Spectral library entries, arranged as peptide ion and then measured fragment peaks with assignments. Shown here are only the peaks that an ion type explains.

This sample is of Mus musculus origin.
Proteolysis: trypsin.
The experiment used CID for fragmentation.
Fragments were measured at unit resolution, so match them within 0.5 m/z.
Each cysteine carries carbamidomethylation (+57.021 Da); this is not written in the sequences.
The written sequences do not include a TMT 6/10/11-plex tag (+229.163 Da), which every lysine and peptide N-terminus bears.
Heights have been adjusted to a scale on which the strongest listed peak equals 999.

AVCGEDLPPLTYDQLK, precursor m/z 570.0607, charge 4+
m/z=376.2 | abundance=403 | assignment=y1
m/z=377.2 | abundance=65 | assignment=y1 M+1
m/z=431.2 | abundance=83 | assignment=b6^2
m/z=487.8 | abundance=639 | assignment=b7^2
m/z=489.1 | abundance=144 | assignment=y2
m/z=490.1 | abundance=39 | assignment=y2 M+1
m/z=560.0 | abundance=58 | assignment=b3
m/z=603.9 | abundance=85 | assignment=y8^2
m/z=652.4 | abundance=999 | assignment=y9^2
m/z=861.2 | abundance=173 | assignment=b6
m/z=862.2 | abundance=60 | assignment=b6 M+1
m/z=974.2 | abundance=122 | assignment=b7
m/z=975.2 | abundance=71 | assignment=b7 M+1
Confidence: firm, 99%

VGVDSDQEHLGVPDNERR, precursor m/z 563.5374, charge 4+
m/z=166.2 | abundance=85 | assignment=y2^2
m/z=287.7 | abundance=608 | assignment=y4^2
m/z=329.3 | abundance=58 | assignment=b1
m/z=331.3 | abundance=63 | assignment=y2
m/z=393.8 | abundance=117 | assignment=y6^2
m/z=398.3 | abundance=300 | assignment=y10^3
m/z=471.8 | abundance=834 | assignment=y8^2
m/z=484.0 | abundance=179 | assignment=y12^3
m/z=528.4 | abundance=659 | assignment=y9^2
m/z=551.4 | abundance=999 | assignment=y14^3
m/z=559.0 | abundance=202 | assignment=p-H2O^4
m/z=596.9 | abundance=499 | assignment=y10^2
m/z=598.8 | abundance=424 | assignment=b9^2
m/z=600.2 | abundance=460 | assignment=b4
m/z=601.3 | abundance=109 | assignment=b4 M+1
m/z=655.4 | abundance=243 | assignment=b10^2
m/z=661.3 | abundance=162 | assignment=y11^2
m/z=687.3 | abundance=81 | assignment=b5
m/z=693.1 | abundance=120 | assignment=b17^3
m/z=733.5 | abundance=327 | assignment=b12^2
m/z=802.4 | abundance=349 | assignment=b6
m/z=839.5 | abundance=606 | assignment=b14^2
m/z=961.0 | abundance=190 | assignment=b16^2
m/z=1059.4 | abundance=134 | assignment=b8
Confidence: firm, 99%

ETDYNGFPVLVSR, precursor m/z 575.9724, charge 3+
m/z=262.1 | abundance=32 | assignment=y2
m/z=335.8 | abundance=437 | assignment=y6^2
m/z=361.1 | abundance=45 | assignment=y3
m/z=409.3 | abundance=66 | assignment=y7^2
m/z=455.2 | abundance=141 | assignment=b6^2
m/z=474.1 | abundance=70 | assignment=y4
m/z=475.3 | abundance=28 | assignment=y4 M+1
m/z=494.7 | abundance=20 | assignment=y9^2
m/z=519.9 | abundance=212 | assignment=b7-H2O^2
m/z=528.8 | abundance=999 | assignment=b7^2
m/z=567.0 | abundance=131 | assignment=y10-H2O^2
m/z=569.9 | abundance=502 | assignment=p-H2O^3
m/z=626.7 | abundance=27 | assignment=b9^2
m/z=670.3 | abundance=991 | assignment=y6
m/z=671.3 | abundance=114 | assignment=y6 M+1
m/z=683.3 | abundance=58 | assignment=b10^2
m/z=732.9 | abundance=99 | assignment=b11^2
m/z=738.1 | abundance=24 | assignment=b4
m/z=776.3 | abundance=24 | assignment=b12^2
m/z=874.4 | abundance=30 | assignment=y8
m/z=909.2 | abundance=226 | assignment=b6
m/z=910.4 | abundance=32 | assignment=b6 M+1
m/z=1056.5 | abundance=163 | assignment=b7
Confidence: firm, 99%